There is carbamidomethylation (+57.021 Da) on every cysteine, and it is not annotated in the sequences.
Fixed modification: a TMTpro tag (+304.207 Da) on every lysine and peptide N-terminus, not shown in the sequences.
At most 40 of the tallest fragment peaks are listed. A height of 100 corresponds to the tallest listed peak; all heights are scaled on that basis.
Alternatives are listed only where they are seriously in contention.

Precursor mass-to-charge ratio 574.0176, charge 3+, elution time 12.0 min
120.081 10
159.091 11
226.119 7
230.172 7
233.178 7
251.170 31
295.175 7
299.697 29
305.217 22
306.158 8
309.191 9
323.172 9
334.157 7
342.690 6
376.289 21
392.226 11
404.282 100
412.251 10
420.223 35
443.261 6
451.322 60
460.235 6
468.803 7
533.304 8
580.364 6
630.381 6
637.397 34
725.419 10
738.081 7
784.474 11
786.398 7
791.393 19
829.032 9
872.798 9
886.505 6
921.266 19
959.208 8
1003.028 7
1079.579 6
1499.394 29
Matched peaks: 451.322 is y1 +K | 637.397 is y2 +W | 784.474 is y3 +F | 404.282 is b1 +V | 376.289 is a1 | 323.172 is int(PPQ) | 420.223 is int(PPPQ) | 120.081 is imm F | 159.091 is imm W | 305.217 is whole tag
Candidates:
1) VPPPQIFWK [99%]
Mods: only the fixed ones; Matched intensity: 50%; Bond coverage: 4 of 8; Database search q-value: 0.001; Neutral mass: 1719.031 Da; Order taken from the database: P2-I6

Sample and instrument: Organism of origin: Homo sapiens. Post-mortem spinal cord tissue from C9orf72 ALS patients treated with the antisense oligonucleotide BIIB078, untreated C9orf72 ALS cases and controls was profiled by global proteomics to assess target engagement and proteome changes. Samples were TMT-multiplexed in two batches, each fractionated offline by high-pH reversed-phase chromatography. Recorded for this sample: run type: fraction series; material: spinal cord tissue; extract: high-pH reversed-phase peptide fraction; fraction: 43. Cleavage enzyme: trypsin. Spectra were recorded on Orbitrap Astral using HCD fragmentation.